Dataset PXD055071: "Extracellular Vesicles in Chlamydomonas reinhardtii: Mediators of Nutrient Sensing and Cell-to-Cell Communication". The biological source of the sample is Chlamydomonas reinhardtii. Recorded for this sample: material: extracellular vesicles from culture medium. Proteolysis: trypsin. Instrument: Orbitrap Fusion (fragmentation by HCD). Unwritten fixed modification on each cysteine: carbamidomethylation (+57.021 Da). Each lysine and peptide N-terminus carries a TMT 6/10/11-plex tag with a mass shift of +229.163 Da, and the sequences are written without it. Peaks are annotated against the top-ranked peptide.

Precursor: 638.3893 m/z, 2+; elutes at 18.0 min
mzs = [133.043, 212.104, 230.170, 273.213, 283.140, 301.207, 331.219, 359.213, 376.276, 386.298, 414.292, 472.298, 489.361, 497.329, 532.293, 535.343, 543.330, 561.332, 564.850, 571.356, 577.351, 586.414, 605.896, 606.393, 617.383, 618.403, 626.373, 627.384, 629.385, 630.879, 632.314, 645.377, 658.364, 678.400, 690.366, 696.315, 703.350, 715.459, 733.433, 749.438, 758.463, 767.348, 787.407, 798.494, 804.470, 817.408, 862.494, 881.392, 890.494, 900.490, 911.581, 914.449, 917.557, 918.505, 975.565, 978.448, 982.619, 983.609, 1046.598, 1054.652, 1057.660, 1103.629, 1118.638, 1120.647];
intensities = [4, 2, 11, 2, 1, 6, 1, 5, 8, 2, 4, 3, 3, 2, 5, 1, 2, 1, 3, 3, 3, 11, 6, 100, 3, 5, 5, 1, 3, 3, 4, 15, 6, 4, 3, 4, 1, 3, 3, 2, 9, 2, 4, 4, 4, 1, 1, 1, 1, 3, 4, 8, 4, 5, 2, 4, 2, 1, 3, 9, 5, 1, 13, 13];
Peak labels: 376.28 y1 +K | 489.36 y2 +L | 586.41 y3 +P | 715.46 y4 +E | 862.49 y5 +M(ox) | 975.57 y6 +L | 301.21 b1 +A | 414.29 b2 +L | 561.33 b3 +M(ox) | 690.37 b4 +E | 787.41 b5 +P | 900.49 b6 +L | 798.49 y5-CH4SO | 911.58 y6-CH4SO | 497.33 b3-CH4SO | 626.37 b4-CH4SO | 273.21 a1 | 386.30 a2 | 606.39 precursor-CH4SO++ | 629.39 precursor-H2O++ | 230.17 cleaved tag
Possible sequences: {"ALM(ox)EPLK": "firm"}
PTMs: oxidation on M3
Chemical formula: C52[13C]8H104N10[15N]2O15S
Theoretical neutral mass: 1274.7674 Da
Matched intensity: 51%
Cleavages seen: 6 of 6
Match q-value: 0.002
Organism: Chlamydomonas reinhardtii
Neutral mass: 1274.764 Da